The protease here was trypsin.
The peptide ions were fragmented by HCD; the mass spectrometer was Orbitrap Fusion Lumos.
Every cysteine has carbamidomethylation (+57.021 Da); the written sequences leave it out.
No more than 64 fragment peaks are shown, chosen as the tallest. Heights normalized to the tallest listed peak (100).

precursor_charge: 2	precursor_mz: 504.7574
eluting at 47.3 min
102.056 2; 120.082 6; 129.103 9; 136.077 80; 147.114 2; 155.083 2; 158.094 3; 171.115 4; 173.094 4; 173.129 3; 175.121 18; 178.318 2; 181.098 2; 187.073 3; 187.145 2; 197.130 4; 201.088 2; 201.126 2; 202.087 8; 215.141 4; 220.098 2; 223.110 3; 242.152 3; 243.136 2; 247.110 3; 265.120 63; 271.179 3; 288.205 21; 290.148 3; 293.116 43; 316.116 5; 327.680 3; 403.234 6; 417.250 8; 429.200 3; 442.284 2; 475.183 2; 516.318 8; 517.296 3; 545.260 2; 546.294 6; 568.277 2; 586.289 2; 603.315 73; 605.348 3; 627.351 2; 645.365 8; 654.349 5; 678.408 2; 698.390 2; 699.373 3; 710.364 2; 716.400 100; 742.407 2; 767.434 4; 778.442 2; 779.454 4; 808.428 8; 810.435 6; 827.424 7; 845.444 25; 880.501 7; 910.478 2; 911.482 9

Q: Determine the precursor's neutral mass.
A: Subtract 1.00728 from the m/z and multiply the result by 2: 1007.500 Da.

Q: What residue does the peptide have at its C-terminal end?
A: Arginine (R).

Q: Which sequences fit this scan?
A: YEIGEEIR
Conf.: very strong, 99%

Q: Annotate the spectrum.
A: 175.12 y1 | 288.21 y2 | 417.25 y3 | 546.29 y4 | 603.32 y5 | 716.40 y6 | 845.44 y7 | 293.12 b2 | 158.09 y1-17 | 271.18 y2-17 | 586.29 y5-17 | 698.39 y6-18 | 699.37 y6-17 | 265.12 a2 | 171.12 IG internal | 187.07 GE internal | 215.14 EI-28 internal | 243.14 EI internal | 316.12 GEE internal | 429.20 EIGE internal | 102.06 immonium E | 136.08 immonium Y

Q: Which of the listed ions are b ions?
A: b2.